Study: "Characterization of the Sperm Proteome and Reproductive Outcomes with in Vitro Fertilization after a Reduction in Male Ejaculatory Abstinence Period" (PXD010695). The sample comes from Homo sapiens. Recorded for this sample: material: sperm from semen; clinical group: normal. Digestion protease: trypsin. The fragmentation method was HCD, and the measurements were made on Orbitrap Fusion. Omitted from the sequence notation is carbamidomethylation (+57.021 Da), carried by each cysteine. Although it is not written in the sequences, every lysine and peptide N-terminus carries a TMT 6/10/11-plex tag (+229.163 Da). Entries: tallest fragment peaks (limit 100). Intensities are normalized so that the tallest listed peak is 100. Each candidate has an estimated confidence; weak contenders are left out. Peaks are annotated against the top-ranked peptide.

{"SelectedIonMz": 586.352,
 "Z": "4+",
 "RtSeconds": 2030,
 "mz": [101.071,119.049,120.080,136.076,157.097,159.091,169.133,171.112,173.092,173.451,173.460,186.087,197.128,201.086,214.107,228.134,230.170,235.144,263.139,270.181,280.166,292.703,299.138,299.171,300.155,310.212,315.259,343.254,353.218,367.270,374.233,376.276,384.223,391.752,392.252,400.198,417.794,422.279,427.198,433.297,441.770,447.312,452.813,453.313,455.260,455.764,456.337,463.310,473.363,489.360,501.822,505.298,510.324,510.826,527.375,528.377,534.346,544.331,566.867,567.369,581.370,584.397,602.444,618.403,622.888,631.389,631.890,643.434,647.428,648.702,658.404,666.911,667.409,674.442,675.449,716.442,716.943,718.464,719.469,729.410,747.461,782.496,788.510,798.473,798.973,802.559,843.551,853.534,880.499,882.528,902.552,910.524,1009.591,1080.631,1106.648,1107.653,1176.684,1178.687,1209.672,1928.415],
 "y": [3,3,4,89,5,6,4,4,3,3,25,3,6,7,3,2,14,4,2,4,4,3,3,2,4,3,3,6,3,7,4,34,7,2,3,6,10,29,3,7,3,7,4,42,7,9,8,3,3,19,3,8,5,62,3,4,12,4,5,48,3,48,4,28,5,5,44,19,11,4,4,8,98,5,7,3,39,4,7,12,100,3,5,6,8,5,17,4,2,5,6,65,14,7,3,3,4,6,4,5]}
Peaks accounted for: 376.276 [y1 +K], 367.270 [y2++ +K], 417.794 [y3++ +T], 453.313 [y4++ +A], 510.826 [y5++ +D], 567.369 [y6++ +L], 631.890 [y7++ +E], 667.409 [y8++ +A], 716.943 [y9++ +V], 798.473 [y10++ +Y], 343.254 [b1 +I], 456.337 [b2 +L], 584.397 [b3 +Q], 747.461 [b4 +Y], 910.524 [b5 +Y], 1009.591 [b6 +V], 1080.631 [b7 +A], 1209.672 [b8 +E], 501.822 [y5-H2O++], 622.888 [y7-H2O++], 658.404 [y8-H2O++], 315.259 [a1], 719.469 [a4], 882.528 [a5], 171.112 [internal VA], 173.092 [internal AT], 201.086 [internal AE], 235.144 [internal YV-CO], 263.139 [internal YV], 300.155 [internal VAE], 101.071 [immonium Q], 136.076 [immonium Y], 230.170 [cleaved tag], 798.973 [y10++ isotope]
Ranked matches:
  ILQYYVAELDATKK (confident)
Calculated monoisotopic mass: 2341.3866 Da; Cleavages seen: 13 of 13; Residues the ladder does not order: none